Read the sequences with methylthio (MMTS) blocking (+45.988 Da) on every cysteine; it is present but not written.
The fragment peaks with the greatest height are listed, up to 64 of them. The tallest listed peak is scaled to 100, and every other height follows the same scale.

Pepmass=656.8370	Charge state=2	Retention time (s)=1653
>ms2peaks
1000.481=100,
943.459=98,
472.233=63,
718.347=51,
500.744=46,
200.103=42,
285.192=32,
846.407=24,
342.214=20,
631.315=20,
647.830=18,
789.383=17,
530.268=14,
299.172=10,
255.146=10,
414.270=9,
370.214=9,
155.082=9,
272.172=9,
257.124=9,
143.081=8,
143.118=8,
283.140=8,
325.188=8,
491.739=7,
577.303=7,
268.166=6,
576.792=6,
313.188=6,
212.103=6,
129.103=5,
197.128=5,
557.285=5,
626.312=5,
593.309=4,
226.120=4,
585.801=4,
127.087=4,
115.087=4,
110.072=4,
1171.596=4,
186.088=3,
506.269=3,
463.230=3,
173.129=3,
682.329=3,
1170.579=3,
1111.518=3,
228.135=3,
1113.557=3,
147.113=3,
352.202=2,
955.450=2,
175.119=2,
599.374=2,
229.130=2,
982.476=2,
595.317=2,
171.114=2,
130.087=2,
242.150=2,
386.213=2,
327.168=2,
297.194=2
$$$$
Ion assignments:
175.119	y1 +R
272.172	y2 +P
386.213	y3 +N
530.268	y5 +GS
631.315	y6 +T
718.347	y7 +S
789.383	y8 +A
846.407	y9 +G
943.459	y10 +P
472.233	y10++
1000.481	y11 +G
500.744	y11++
1113.557	y12 +L
557.285	y12++
1170.579	y13 +G
585.801	y13++
143.081	b2 +AA
200.103	b3 +G
313.188	b4 +L
595.317	b8
255.146	y2-NH3
463.230	y10-H2O++
982.476	y11-H2O
491.739	y11-H2O++
576.792	y13-H2O++
352.202	b5-H2O
506.269	b7-H2O
577.303	b8-H2O
115.087	a2
285.192	a4
647.830	precursor-H2O++
127.087	internal GP-CO
143.118	internal GL-CO
155.082	internal GP
171.114	internal GL
212.103	internal NP
226.120	internal PGA
228.135	internal GLG
242.150	internal AGL
268.166	internal LGP
283.140	internal GPGA
299.172	internal AGLG
325.188	internal GLGP
Best candidate: AAGLGPGASTGSNPR (99%)
Mods: none; Elemental formula: C53H89N19O20; Cleavages seen: 12 of 14; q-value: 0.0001; Protein: Tight junction protein 3 (Tjp3, D3Z8G7); Protein positions: 557-571; Taxon: Rattus norvegicus; Precursor neutral mass: 1311.659 Da

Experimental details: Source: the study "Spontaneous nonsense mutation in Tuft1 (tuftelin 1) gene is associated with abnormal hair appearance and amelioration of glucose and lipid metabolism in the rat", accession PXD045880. Sample source (organism): Rattus norvegicus. Recorded for this sample: strain: BXH6 recombinant inbred; material: liver; genotype: wild type. Enzyme used for proteolysis: trypsin. Spectra were recorded on Orbitrap Exploris 480 using HCD fragmentation.